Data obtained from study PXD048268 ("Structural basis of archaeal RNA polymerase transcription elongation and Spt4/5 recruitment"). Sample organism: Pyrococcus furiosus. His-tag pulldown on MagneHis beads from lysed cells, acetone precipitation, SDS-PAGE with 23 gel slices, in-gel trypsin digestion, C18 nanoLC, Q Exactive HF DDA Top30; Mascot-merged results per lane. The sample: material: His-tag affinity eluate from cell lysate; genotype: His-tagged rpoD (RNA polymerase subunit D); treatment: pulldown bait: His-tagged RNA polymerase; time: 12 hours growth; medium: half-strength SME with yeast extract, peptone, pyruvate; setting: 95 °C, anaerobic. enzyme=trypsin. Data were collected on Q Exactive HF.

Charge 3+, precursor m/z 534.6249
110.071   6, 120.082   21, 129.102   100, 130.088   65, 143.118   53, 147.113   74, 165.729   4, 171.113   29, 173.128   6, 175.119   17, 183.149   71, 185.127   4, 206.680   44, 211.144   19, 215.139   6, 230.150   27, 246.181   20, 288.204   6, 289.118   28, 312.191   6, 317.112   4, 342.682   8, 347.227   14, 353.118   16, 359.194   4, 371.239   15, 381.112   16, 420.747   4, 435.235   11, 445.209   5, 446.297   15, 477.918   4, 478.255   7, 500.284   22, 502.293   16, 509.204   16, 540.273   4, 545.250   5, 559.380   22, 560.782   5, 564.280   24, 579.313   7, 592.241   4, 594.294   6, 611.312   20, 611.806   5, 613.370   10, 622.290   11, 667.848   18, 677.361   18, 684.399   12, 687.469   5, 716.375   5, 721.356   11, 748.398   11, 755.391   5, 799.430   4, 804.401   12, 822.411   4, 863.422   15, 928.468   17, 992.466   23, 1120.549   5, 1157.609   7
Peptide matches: {"VAPITKEDALEM[Oxidation]IR": "secure, 99%"}
Modified residues: oxidation on M12 | Precursor error: +2.1 ppm | Matched intensity: 33% | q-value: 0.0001 | Stretches of unproven order: V1-A2
Explained peaks:
110.071   6 = ?, 120.082   21 = ?, 129.102   100 = ?, 130.088   65 = ?, 143.118   53 = a2, 147.113   74 = ?, 165.729   4 = ?, 171.113   29 = b2, 173.128   6 = ?, 175.119   17 = y1, 183.149   71 = ?, 185.127   4 = ?, 206.680   44 = ?, 211.144   19 = ?, 215.139   6 = ?, 230.150   27 = ?, 246.181   20 = ?, 288.204   6 = y2, 289.118   28 = ?, 312.191   6 = int. PIT, 317.112   4 = ?, 342.682   8 = ?, 347.227   14 = ?, 353.118   16 = ?, 359.194   4 = ?, 371.239   15 = y3-64, 381.112   16 = ?, 420.747   4 = ?, 435.235   11 = y3, 445.209   5 = ?, 446.297   15 = ?, 477.918   4 = y12^3, 478.255   7 = ?, 500.284   22 = y4-64, 502.293   16 = ?, 509.204   16 = ?, 540.273   4 = ?, 545.250   5 = ?, 559.380   22 = ?, 560.782   5 = y9^2, 564.280   24 = y4, 579.313   7 = y10-64^2, 592.241   4 = ?, 594.294   6 = ?, 611.312   20 = y10^2, 611.806   5 = ?, 613.370   10 = ?, 622.290   11 = ?, 667.848   18 = y11^2, 677.361   18 = y5, 684.399   12 = y6-64, 687.469   5 = ?, 716.375   5 = y12^2, 721.356   11 = ?, 748.398   11 = y6, 755.391   5 = ?, 799.430   4 = y7-64, 804.401   12 = ?, 822.411   4 = ?, 863.422   15 = y7, 928.468   17 = y8-64, 992.466   23 = y8, 1120.549   5 = y9, 1157.609   7 = y10-64